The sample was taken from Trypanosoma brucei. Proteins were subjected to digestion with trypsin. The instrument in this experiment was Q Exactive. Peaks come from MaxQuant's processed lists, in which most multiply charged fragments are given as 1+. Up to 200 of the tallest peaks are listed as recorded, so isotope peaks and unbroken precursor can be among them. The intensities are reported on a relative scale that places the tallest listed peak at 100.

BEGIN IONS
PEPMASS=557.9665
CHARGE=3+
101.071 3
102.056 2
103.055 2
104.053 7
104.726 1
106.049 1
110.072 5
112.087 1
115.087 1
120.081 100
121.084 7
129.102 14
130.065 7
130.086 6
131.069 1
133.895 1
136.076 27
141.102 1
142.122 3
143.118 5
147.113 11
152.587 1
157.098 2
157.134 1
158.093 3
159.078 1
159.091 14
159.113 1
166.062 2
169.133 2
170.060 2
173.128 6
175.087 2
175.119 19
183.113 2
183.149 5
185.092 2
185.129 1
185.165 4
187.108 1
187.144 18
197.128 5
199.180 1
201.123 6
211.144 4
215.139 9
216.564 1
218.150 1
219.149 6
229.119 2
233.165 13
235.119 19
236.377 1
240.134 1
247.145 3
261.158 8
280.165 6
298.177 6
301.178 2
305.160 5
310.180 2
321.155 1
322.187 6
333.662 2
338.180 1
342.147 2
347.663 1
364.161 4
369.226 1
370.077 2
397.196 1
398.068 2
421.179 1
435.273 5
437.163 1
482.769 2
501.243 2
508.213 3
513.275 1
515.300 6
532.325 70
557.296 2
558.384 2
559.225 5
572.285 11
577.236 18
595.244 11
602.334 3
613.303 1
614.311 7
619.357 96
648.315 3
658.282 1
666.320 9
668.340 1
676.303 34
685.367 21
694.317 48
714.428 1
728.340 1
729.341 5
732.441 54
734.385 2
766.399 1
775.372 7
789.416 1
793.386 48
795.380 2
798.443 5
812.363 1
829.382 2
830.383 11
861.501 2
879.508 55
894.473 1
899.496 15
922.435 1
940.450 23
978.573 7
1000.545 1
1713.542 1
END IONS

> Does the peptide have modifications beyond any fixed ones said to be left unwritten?
No, there is none to report.

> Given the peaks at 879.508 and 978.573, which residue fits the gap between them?
The peaks are 99.065 apart, matching valine (V) with residue mass 99.068.

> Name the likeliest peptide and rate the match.
PHEGSSVVFLSPIFR - 99%

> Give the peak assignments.
102.056 imm(E), 110.072 imm(H), 112.087 imm(R-NH3), 120.081 imm(F), 121.084 imm(F) isotope, 157.098 int(SP-CO), 158.093 y1-NH3, 159.113 int(SV-CO), 173.128 int(LS-CO), 175.119 y1, 183.113 int(LS-H2O), 183.149 int(PI-CO), 185.092 int(SP), 187.108 int(SV), 201.123 int(LS), 211.144 int(PI), 219.149 int(VF-CO), 233.165 int(FL-CO), 235.119 b2, 247.145 int(VF), 261.158 int(FL), 280.165 int(LSP-H2O), 298.177 int(LSP), 301.178 y5-H2O++, 305.160 y2-NH3, 310.180 y5++, 322.187 y2, 347.663 b7++, 364.161 b3, 397.196 b8++, 421.179 b4, 435.273 y3, 508.213 b5, 515.300 y4-NH3, 532.325 y4, 577.236 b6-H2O, 595.244 b6, 602.334 y5-NH3, 619.357 y5, 666.320 a7, 676.303 b7-H2O, 694.317 b7, 714.428 y6-H2O, 732.441 y6, 775.372 b8-H2O, 793.386 b8, 861.501 y7-H2O, 879.508 y7, 922.435 b9-H2O, 940.450 b9, 978.573 y8

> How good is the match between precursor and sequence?
The calculated m/z is 557.9666, so the error is -0.2 ppm.

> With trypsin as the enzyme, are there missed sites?
There are none.

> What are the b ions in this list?
b2, b3, b4, b5, b6, b7, b8 and b9.

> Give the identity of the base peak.
Identity of m/z 120.081: imm(F) - the immonium ion of phenylalanine.